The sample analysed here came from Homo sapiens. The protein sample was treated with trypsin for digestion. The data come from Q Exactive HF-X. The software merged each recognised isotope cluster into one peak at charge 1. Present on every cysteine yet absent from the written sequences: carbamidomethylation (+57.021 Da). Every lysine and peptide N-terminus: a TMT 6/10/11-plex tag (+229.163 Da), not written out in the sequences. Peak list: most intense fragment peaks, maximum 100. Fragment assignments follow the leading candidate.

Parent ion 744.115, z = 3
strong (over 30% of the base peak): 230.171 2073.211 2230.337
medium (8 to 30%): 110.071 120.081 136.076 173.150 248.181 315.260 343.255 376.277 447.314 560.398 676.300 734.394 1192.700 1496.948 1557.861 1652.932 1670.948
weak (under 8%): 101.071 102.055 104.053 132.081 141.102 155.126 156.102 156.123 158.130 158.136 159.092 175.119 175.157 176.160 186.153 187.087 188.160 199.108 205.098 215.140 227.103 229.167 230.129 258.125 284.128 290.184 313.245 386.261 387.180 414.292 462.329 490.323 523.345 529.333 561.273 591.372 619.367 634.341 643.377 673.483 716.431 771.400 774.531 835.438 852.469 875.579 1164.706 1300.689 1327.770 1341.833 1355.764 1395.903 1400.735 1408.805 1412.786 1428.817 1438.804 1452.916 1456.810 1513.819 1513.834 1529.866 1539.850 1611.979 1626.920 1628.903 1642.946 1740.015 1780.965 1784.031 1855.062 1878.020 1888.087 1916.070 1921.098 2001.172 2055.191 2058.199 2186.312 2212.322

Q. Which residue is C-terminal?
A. Lysine (K)

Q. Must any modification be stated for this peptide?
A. No reportable modification.

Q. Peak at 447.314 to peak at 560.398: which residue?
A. Subtraction gives 113.084, which matches the residue mass of leucine or isoleucine (L/I) (113.084).

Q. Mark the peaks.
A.
230.171 → whole tag
2230.337 → p
376.277 → y1
343.255 → b1
120.081 → Imm-F
447.314 → y2
734.394 → b4
1496.948 → y9
315.260 → a1
136.076 → Imm-Y
560.398 → y3
1557.861 → b9
1670.948 → b10
1192.700 → b6
1652.932 → b10-18
673.483 → y4
774.531 → y5
1888.087 → y12
1539.850 → b9-18
875.579 → y6
619.367 → b3
1784.031 → b11
490.323 → b2
1327.770 → a7
1355.764 → b7
1456.810 → b8
1642.946 → a10
1164.706 → a6
1529.866 → a9
1611.979 → y10
1395.903 → y8
1428.817 → a8
102.055 → Imm-E
1855.062 → b12
1438.804 → b8-18
591.372 → a3
462.329 → a2
215.140 → TL internal
835.438 → b5

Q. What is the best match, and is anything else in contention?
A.
1) LFEDTKYTTLIAK	0.99

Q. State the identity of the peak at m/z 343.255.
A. The ion at m/z 343.255 is b1, corresponding to the first residue (L), charge 1+.

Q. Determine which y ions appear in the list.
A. y1, y2, y3, y4, y5, y6, y8, y9, y10 and y12.

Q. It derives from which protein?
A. Testin (TES, Q9UGI8), residues 66 to 78.

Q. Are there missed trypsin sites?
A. It contains 1, located after K6.